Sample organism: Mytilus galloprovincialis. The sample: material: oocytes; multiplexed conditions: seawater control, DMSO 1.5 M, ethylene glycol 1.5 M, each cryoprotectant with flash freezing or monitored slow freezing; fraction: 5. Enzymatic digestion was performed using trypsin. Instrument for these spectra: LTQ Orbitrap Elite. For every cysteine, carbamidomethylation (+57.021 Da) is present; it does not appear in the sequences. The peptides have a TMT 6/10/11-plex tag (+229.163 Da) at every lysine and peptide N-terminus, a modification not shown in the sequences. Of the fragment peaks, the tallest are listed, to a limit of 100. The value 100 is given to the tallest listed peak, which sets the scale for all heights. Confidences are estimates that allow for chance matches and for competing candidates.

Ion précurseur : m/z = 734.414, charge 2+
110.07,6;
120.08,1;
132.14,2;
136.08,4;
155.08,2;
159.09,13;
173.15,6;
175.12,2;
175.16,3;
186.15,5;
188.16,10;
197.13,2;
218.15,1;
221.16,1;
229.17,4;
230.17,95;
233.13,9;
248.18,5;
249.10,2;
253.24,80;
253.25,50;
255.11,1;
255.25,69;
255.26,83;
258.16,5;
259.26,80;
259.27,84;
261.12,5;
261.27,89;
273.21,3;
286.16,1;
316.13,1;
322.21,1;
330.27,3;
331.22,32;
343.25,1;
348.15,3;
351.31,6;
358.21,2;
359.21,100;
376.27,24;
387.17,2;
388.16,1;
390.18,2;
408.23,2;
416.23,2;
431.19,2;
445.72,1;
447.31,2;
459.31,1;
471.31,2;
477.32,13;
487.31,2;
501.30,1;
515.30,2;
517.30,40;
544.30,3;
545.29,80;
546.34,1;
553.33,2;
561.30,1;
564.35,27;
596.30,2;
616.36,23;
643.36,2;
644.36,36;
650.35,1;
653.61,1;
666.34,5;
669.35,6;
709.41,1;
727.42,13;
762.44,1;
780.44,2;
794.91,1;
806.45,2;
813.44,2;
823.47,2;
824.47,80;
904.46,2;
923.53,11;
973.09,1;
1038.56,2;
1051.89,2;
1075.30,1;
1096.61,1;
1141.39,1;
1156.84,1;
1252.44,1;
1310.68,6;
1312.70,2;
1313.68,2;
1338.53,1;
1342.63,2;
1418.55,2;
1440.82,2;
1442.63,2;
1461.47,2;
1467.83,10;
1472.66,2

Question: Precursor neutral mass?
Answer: The calculation (m/z − 1.00728) × 2 returns 1466.813 Da.

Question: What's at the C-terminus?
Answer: Lysine, K.

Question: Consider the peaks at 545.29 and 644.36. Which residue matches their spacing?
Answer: The gap comes to 99.07. The residue that fits is valine (V), residue mass 99.07.

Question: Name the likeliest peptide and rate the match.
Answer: EWVPYSTK (0.99)

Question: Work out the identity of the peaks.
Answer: 136.08 Y immonium, 159.09 W immonium, 230.17 intact tag, 331.22 a1, 348.15 internal-PYS, 359.21 b1, 376.27 y1, 459.31 y2-H2O, 477.32 y2, 517.30 a2, 545.29 b2, 546.34 y3-H2O, 564.35 y3, 616.36 a3, 644.36 b3, 709.41 y4-H2O, 727.42 y4, 806.45 y5-H2O, 824.47 y5, 923.53 y6, 1467.83 parent

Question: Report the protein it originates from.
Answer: Branched-chain-amino-acid aminotransferase (MGAL_10B058119, A0A8B6BGF5), residues 157 to 164; the same sequence is also encoded elsewhere (other genes: 1).

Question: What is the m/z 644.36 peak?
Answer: At m/z 644.36 the ion is b3, which denotes the first 3 residues (EWV), charge 1+.